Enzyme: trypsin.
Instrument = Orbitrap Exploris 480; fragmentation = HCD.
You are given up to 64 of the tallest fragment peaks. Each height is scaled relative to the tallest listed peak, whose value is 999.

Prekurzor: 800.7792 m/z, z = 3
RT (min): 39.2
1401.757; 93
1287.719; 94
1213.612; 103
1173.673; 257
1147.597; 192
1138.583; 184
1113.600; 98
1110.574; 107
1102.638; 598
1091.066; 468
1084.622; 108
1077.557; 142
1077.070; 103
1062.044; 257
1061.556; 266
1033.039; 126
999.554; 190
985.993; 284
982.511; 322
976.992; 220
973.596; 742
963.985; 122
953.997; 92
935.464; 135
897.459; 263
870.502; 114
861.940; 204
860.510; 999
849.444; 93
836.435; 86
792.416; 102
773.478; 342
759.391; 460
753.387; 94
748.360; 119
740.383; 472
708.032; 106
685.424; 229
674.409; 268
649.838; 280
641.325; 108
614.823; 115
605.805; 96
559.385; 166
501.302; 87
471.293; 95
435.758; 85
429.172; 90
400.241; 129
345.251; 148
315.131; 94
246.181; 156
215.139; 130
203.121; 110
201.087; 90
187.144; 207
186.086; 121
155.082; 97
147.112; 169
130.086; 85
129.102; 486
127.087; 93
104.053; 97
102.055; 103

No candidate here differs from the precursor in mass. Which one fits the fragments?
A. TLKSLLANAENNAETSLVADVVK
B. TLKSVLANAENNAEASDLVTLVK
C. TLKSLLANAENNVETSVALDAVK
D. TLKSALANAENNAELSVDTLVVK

It is D, TLKSALANAENNAELSVDTLVVK.

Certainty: 90%
Ions assigned: 102.055 (Imm-E), 129.102 (y1-H2O), 130.086 (y1-NH3), 147.112 (y1), 186.086 (AN internal), 187.144 (a2), 201.087 (AE internal), 215.139 (b2), 246.181 (y2), 315.131 (NAE internal), 345.251 (y3), 400.241 (b8++), 429.172 (NAEN internal), 435.758 (b9++), 501.302 (b5), 559.385 (y5), 605.805 (b12-NH3++), 641.325 (b13-NH3++), 649.838 (b13++), 674.409 (y6), 685.424 (b7), 773.478 (y7), 792.416 (y15-H2O++), 849.444 (y16-H2O++), 860.510 (y8), 870.502 (b9), 973.596 (y9), 982.511 (b10-NH3), 999.554 (b10), 1084.622 (y10-H2O), 1102.638 (y10), 1113.600 (b11), 1173.673 (y11), 1287.719 (y12), 1401.757 (y13)